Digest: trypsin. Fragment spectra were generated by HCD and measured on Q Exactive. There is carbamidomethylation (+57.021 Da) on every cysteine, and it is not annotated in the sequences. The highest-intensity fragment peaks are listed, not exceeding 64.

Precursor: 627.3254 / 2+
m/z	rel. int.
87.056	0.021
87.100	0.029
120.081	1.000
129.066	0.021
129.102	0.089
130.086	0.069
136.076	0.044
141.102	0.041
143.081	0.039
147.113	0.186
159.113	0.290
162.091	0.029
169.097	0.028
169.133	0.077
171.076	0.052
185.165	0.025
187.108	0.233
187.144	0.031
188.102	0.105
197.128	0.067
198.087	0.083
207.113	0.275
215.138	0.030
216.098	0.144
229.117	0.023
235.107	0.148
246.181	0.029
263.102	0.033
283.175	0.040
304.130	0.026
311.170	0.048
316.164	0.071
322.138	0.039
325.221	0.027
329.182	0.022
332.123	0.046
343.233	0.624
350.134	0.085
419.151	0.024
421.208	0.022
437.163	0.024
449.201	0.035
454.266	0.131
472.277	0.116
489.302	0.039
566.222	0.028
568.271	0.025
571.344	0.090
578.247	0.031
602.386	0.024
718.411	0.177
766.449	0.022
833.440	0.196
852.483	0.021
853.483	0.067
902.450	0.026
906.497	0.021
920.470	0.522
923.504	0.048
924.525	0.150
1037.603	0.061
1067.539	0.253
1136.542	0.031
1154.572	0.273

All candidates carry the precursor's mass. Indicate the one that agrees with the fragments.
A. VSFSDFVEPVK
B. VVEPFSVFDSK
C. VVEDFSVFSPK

A.

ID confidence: 99%
Peaks accounted for: 147.113 y1 +K, 246.181 y2 +V, 343.233 y3 +P, 472.277 y4 +E, 571.344 y5 +V, 718.411 y6 +F, 833.440 y7 +D, 920.470 y8 +S, 1067.539 y9 +F, 1154.572 y10 +S, 187.108 b2 +VS, 421.208 b4 +FS, 129.102 y1-H2O, 130.086 y1-NH3, 325.221 y3-H2O, 454.266 y4-H2O, 169.097 b2-H2O, 316.164 b3-H2O, 159.113 a2, 169.133 int(PV-CO), 197.128 int(PV), 207.113 int(SF-CO), 229.117 int(VE), 235.107 int(SF), 263.102 int(DF), 304.130 int(SFS-H2O), 322.138 int(SFS), 332.123 int(FSD-H2O), 350.134 int(FSD), 437.163 int(SFSD), 449.201 int(SDFV), 120.081 imm F
Likely interfering peptide: NTIASYLTQIK, charge 2, m/z 626.35; its peaks: 216.098 b2, 329.182 b3, 489.302 y4, 602.386 y5, 852.483 y7